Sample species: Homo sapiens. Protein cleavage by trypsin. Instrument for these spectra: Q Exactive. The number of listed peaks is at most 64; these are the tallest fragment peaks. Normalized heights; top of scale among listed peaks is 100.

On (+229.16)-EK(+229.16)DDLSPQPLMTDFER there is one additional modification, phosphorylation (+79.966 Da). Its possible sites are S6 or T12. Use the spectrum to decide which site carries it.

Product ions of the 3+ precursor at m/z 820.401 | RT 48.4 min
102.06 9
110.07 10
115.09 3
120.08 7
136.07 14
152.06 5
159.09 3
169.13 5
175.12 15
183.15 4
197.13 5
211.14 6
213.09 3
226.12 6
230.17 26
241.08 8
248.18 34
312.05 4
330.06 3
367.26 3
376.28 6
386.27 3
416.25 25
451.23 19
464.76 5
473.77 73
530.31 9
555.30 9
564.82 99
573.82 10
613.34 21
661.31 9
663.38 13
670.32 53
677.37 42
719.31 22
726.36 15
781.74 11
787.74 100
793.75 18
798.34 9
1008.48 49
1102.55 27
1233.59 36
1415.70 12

Agreement with b8++ at 726.36, y8 at 1008.48 and y10 at 1233.59 is found for S6 but not for T12. The site turns out to be S6: (+229.16)-EK(+229.16)DDLS(+79.97)PQPLMTDFER.

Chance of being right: 0.99
Interpreted peaks:
mz,ion
175.12,y1 +R
451.23,y3 +FE
226.12,y3++
1008.48,y8
1233.59,y10 +PQ
416.25,b3++ +(+229.16)-EK(+229.16)D
473.77,b4++ +D
530.31,b5++ +L
726.36,b8++ +S(+79.97)PQ
1415.70,y12-H3PO4
464.76,b4-H2O++
564.82,b6-H3PO4++
613.34,b7-H3PO4++
677.37,b8-H3PO4++
787.74,precursor-H3PO4+++
183.15,int PL-CO
211.14,int PL
102.06,imm(E)
120.08,imm(F)
230.17,tag ion